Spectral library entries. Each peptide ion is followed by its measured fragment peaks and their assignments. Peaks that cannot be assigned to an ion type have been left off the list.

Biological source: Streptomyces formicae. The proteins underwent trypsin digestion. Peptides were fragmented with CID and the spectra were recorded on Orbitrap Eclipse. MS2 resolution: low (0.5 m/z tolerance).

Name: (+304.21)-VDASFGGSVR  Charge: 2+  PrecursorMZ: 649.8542
376.28 6 a(1)
404.30 23 b(1)
519.35 84 b(2)
590.35 8 b(3)
640.93 29 precursor-H2O++
677.36 4 b(4)
709.33 5 y(7)
780.44 100 y(8)
781.40 13 y(8) isotope
877.43 4 y(9)-H2O
881.63 3 b(6)
895.44 37 y(9)
1025.55 5 b(8)
1106.62 3 b(9)-H2O
1124.66 6 b(9)
Confidence in the match: very strong

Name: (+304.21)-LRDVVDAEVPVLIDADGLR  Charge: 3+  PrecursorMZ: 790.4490
345.27 25 y(3)
501.82 42 b(6)++
531.33 17 y(5)
534.78 17 y(10)++
601.81 61 b(8)++
646.30 20 y(6)
651.38 83 b(9)++
700.35 11 b(10)++
741.81 16 y(14)++
749.43 17 b(11)++
759.48 21 y(7)
872.48 28 y(8)
920.50 15 b(14)++
1013.51 37 b(16)++
1068.64 100 y(10)
1069.62 84 y(10) isotope
1202.65 16 b(8)
1203.56 13 b(8) isotope
1301.71 36 b(9)
1367.73 16 y(13)
Confidence in the match: very strong

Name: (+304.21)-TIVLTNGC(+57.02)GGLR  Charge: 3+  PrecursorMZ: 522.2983
402.25 23 y(4)
474.26 21 y(9)++ or b(6)++
501.39 33 b(2)-H2O
516.29 100 precursor-H2O+++
562.37 22 y(5)
618.43 93 b(3)
695.90 14 b(11)++
731.57 52 b(4)
732.53 15 b(4) isotope
733.37 47 y(7)
734.30 14 y(7) isotope
817.44 19 y(8)-NH3
834.43 31 y(8)
Confidence in the match: very strong